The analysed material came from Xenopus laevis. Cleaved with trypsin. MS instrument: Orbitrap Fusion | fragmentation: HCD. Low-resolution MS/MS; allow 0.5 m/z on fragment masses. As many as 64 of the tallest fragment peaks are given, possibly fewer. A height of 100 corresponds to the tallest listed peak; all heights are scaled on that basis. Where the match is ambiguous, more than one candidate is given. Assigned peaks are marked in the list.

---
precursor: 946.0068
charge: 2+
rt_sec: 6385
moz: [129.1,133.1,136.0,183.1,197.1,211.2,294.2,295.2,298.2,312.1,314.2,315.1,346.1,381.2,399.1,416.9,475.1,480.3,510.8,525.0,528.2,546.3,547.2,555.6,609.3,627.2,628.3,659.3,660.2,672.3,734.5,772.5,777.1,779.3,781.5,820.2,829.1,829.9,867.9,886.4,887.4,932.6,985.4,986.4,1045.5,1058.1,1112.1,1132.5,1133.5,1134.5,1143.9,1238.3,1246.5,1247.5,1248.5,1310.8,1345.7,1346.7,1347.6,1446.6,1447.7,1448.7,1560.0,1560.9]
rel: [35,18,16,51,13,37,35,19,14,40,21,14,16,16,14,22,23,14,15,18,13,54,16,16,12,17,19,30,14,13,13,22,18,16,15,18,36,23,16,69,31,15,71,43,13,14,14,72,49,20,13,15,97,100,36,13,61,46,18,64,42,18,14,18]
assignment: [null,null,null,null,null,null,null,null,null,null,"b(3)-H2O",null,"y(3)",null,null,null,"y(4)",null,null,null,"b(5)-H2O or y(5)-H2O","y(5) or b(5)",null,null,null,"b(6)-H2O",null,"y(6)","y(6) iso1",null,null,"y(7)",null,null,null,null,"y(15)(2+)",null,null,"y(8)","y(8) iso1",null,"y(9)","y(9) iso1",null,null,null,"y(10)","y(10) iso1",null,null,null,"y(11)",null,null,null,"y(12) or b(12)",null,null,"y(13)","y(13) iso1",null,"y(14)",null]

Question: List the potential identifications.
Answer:
  FSPLTVNFVNLLAENGR: 99%

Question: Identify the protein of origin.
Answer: ATP synthase peripheral stalk subunit OSCP, mitochondrial (LOC414601, Q6NTS9), residues 115 to 131 (shared; other genes: 1).

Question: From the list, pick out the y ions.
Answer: y3, y4, y6, y7, y8, y9, y10, y11, y13, y14 and y15.

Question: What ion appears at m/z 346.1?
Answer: Ion: y(3). m/z: 346.1. Corresponds to the last 3 residues (NGR), charge 1+.